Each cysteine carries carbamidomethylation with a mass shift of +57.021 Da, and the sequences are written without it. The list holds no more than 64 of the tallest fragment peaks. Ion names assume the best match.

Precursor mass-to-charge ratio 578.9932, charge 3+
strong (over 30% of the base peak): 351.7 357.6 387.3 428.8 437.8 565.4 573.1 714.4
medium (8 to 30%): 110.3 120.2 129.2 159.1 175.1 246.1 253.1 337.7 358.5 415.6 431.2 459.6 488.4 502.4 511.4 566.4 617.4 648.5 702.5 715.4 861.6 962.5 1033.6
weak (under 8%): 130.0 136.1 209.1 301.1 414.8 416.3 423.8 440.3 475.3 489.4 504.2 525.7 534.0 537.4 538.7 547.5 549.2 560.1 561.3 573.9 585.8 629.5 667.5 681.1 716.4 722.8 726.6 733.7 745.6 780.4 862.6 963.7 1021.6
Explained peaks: {"y1": 175.1, "y2": 246.1, "y4": 504.2, "y5": 617.4, "y6": 714.4, "y6++": 357.6, "y7": 861.6, "y7++": 431.2, "y8": 962.5, "y9": 1033.6, "y10++": 585.8, "b5": 565.4, "b6": 702.5, "b6++": 351.7, "b7++": 387.3, "b8++": 437.8, "b9": 1021.6, "b9++": 511.4, "b10++": 560.1, "b12++": 681.1, "b8-H2O++": 428.8, "b9-H2O++": 502.4, "a5": 537.4, "precursor-H2O+++": 573.1, "immonium H": 110.3, "immonium F": 120.2, "b5 iso1": 566.4, "y6 iso1": 715.4, "y7 iso1": 862.6, "y8 iso1": 963.7}
Shortlist:
1) IRPVVHATFPLEEAR (confidence 99%)
Chemical formula: C79H127N23O21
Calculated monoisotopic mass: 1733.9577 Da
Precursor error: +0.0 ppm
Matched intensity: 73%
Bonds covered: 10 of 14
From protein: NAD(P)H-quinone oxidoreductase (BK022_06115, A0A1S1P2Y5)
Location: 301-315
Protein's organism: Methylorubrum extorquens
Neutral mass: 1733.958 Da

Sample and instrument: The sample material stems from Methylorubrum extorquens PA1. Experimental condition: strain: PA1; material: bacterial cells; setting: in planta (Arabidopsis thaliana phyllosphere). The protein sample was treated with trypsin for digestion. For these measurements the instrument was Orbitrap Fusion and fragmentation was done by HCD. The fragment scans are low resolution (about ±0.5 m/z).